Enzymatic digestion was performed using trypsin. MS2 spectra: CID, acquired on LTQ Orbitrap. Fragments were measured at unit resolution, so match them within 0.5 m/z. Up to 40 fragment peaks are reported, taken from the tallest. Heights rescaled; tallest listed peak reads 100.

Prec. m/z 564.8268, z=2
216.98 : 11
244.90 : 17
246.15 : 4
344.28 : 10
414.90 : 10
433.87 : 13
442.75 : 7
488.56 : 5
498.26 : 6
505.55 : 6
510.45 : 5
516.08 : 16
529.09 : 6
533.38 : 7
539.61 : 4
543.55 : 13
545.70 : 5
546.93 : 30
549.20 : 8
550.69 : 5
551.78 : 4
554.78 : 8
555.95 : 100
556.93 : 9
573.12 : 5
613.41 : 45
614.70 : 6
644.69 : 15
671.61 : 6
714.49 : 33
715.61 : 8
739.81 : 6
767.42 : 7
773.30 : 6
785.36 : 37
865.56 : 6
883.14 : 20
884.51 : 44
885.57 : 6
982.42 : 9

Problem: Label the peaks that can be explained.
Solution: a2 216.98; b2 244.90; b3 344.28; b4 414.90; y10-H2O 2+ 433.87; y10 2+ 442.75; b5-H2O 498.26; b5 516.08; p-H2O 2+ 555.95; b6 573.12; y7 613.41; y8 714.49; y8 isotope 715.61; y9-H2O 767.42; y9 785.36; b10 883.14; y10 884.51; y10 isotope 885.57; b11 982.42

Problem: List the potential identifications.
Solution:
- MLVATGGPGVVK 0.99

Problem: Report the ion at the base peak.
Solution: You are looking at p-H2O 2+ at m/z 555.95, which corresponds to the whole peptide after loss of water.

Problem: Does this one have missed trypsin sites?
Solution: It has none.

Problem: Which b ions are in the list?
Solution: b2, b3, b4, b5, b6, b10 and b11.